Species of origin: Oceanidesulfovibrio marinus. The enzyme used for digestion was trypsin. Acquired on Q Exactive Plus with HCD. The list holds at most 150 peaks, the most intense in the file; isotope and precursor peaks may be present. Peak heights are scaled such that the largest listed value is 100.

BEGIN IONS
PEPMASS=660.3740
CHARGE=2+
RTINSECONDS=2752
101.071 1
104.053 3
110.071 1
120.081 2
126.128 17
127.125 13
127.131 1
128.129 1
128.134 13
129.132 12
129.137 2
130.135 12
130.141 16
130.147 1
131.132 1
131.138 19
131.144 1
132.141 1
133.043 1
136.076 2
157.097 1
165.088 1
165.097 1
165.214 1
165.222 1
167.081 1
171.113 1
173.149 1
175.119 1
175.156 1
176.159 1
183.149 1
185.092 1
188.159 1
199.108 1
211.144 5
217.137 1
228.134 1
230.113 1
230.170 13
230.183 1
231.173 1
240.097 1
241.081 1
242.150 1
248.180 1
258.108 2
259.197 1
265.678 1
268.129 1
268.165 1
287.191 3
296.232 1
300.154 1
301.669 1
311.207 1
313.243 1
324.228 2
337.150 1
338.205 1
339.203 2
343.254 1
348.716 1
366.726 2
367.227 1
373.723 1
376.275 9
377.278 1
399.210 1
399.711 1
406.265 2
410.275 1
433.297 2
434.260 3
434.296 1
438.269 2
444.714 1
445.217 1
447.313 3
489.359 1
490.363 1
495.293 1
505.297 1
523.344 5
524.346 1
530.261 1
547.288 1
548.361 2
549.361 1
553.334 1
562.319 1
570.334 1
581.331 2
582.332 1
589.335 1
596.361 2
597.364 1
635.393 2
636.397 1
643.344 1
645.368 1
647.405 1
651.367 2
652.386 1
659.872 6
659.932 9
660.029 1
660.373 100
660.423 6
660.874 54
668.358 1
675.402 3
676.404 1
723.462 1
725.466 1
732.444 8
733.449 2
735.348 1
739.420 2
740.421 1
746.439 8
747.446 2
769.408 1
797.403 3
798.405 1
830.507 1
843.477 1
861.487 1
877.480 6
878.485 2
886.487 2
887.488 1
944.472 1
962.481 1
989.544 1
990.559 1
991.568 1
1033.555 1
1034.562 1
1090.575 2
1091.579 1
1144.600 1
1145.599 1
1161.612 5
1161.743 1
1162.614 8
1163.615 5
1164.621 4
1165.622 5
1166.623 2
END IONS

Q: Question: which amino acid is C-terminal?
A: Lysine (K)

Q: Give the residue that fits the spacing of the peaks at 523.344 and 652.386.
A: They sit 129.042 apart, and that matches glutamate (E) (residue mass 129.043).

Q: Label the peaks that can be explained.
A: 376.275 y1 | 523.344 y2 | 652.386 y3 | 739.420 y4 | 886.487 y5 | 1033.555 y6 | 287.191 b1 | 434.260 b2 | 581.331 b3 | 668.358 b4 | 797.403 b5 | 944.472 b6 | 259.197 a1 | 406.265 a2 | 553.334 a3 | 769.408 a5 | 651.367 parent-H2O++ | 660.373 parent++ | 120.081 Imm-F | 230.170 cleaved tag | 126.128 reporter ion | 127.125 reporter ion | 127.131 reporter ion | 128.129 reporter ion | 128.134 reporter ion | 129.132 reporter ion | 129.137 reporter ion | 130.135 reporter ion | 130.141 reporter ion | 130.147 reporter ion | 131.132 reporter ion | 131.138 reporter ion | 131.144 reporter ion | 132.141 reporter ion iso1 | 231.173 cleaved tag iso1 | 377.278 y1 iso1 | 524.346 y2 iso1 | 582.332 b3 iso1 | 660.874 parent++ iso1 | 740.421 y4 iso1 | 798.405 b5 iso1 | 887.488 y5 iso1 | 1034.562 y6 iso1

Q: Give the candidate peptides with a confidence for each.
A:
  [TMT6plex]-GFFSEFK[TMT6plex] | high

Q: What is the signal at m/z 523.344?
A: The peak at m/z 523.344 is assigned to y2, which represents the last 2 residues (FK), charge 1+.

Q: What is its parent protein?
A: Large-conductance mechanosensitive channel (mscL, A0A6P1ZFL6), residues 2 to 8.

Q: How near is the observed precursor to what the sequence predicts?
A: The calculated value is m/z 660.3736, and the resulting error is +0.6 ppm.